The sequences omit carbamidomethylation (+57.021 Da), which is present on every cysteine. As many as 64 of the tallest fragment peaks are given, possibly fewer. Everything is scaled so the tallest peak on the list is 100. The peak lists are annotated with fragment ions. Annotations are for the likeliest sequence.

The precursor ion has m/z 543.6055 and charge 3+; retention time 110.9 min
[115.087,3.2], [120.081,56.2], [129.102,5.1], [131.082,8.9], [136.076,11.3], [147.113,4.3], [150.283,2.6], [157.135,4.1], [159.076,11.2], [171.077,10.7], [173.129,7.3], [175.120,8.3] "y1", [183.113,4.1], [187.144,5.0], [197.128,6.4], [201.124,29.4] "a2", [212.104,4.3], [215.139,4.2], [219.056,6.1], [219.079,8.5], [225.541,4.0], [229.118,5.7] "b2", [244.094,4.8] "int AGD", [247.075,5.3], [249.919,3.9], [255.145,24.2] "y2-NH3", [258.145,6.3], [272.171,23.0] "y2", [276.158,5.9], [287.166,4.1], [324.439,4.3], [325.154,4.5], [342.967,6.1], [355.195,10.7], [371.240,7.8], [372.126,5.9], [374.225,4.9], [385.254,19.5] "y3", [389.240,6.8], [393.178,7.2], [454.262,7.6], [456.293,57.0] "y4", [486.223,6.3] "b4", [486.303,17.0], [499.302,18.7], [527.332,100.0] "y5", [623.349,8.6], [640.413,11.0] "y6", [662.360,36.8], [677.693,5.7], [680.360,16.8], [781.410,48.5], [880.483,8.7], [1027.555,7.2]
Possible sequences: {"DLQEMAGDEIAALPR": "99%"}
Order not shown by the fragments: D1-L2, Q3-E4, M5-E9

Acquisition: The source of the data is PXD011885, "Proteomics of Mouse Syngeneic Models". Derived from Mus musculus. Sample details: strain: LLCsr; tumor type: lung cancer; extract: membrane-enriched fraction. The peptides come from proteins digested with trypsin. Mass spectrometer: Q Exactive. Fragmentation method: HCD.